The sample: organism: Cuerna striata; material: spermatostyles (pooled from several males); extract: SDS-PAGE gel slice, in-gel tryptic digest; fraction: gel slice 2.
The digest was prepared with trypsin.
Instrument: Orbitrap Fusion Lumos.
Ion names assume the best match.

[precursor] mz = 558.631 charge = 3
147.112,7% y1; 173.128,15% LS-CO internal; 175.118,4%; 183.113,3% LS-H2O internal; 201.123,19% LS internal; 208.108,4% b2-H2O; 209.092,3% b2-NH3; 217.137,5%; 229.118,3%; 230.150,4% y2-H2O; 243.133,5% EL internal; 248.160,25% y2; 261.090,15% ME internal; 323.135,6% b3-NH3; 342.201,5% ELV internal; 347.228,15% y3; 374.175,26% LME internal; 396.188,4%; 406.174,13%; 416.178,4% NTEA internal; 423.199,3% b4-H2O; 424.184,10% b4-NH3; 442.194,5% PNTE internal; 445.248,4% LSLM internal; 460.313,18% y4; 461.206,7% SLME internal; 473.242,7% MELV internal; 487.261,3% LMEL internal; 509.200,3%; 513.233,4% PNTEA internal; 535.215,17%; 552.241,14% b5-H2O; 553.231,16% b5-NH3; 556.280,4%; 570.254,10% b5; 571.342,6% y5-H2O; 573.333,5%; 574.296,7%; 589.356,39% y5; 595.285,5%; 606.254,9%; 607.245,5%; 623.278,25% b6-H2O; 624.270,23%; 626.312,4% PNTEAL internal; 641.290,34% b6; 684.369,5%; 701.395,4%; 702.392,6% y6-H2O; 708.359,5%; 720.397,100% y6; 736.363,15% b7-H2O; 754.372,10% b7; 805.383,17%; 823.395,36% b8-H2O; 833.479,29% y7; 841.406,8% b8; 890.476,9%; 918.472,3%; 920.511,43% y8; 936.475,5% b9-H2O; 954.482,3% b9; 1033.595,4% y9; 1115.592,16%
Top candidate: QPNTEALSLMELVTK (confidence 0.99)
Modifications: none
Monoisotopic mass: 1672.8706 Da
Intensity explained: 79%
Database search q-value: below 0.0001
Observed mass: 1672.871 Da